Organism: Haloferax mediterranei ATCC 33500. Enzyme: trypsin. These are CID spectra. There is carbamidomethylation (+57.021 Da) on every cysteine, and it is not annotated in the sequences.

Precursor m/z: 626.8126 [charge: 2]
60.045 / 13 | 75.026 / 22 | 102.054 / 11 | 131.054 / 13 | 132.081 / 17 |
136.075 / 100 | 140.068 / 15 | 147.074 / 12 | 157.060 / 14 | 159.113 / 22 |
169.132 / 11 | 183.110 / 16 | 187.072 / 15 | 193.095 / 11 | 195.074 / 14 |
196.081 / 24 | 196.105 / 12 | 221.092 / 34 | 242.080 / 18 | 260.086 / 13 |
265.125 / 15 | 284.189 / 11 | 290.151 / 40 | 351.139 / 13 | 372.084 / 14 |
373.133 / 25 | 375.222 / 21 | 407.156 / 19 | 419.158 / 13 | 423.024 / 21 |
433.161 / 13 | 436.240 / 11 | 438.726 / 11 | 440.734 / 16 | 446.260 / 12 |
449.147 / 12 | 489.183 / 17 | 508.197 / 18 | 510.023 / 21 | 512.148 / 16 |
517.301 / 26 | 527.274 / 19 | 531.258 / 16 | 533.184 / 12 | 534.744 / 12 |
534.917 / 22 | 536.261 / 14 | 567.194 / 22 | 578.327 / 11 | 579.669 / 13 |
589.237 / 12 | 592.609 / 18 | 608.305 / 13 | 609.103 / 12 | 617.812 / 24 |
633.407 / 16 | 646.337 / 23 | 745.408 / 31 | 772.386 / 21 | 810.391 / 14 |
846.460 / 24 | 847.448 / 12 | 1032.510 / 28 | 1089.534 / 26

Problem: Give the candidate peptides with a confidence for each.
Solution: YGGETVEAAIDK
Certainty: 0.90

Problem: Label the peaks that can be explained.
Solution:
136.075,immonium Y
221.092,b2
745.408,y7
1032.510,y10
1089.534,y11
517.301,y5
617.812,prec-H2O++
846.460,y8
646.337,y6
375.222,y3
407.156,b4
508.197,b5
536.261,y11-H2O++
446.260,y4
102.054,immonium E
193.095,a2